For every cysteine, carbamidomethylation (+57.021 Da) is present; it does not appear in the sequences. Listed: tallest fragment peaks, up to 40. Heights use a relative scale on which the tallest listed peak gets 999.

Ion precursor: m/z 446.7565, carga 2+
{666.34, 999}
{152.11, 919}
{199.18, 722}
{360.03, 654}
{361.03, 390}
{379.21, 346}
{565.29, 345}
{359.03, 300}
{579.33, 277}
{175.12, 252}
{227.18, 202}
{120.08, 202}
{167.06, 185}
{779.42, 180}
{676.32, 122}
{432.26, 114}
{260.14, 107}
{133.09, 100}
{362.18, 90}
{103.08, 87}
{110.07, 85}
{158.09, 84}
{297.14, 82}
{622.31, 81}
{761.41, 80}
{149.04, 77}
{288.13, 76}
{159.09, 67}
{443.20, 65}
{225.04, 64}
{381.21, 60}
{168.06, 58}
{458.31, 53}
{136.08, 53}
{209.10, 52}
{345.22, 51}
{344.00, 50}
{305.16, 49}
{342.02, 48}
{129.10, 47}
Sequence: LLTWGFR, probability 99%
Matched intensity: 49%
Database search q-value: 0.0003
Peak assignments: 175.12 [y1], 379.21 [y3], 565.29 [y4], 666.34 [y5], 779.42 [y6], 227.18 [b2], 158.09 [y1-17], 305.16 [y2-17], 362.18 [y3-17], 761.41 [y6-18], 381.21 [y6-18^2+], 199.18 [a2], 260.14 [int TW-28], 288.13 [int TW], 120.08 [Imm-F], 159.09 [Imm-W]

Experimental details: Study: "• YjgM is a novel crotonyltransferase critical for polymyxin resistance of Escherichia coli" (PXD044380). Species sampled: Escherichia coli. Proteolysis was carried out with trypsin. Which instrument and fragmentation? Q Exactive and HCD.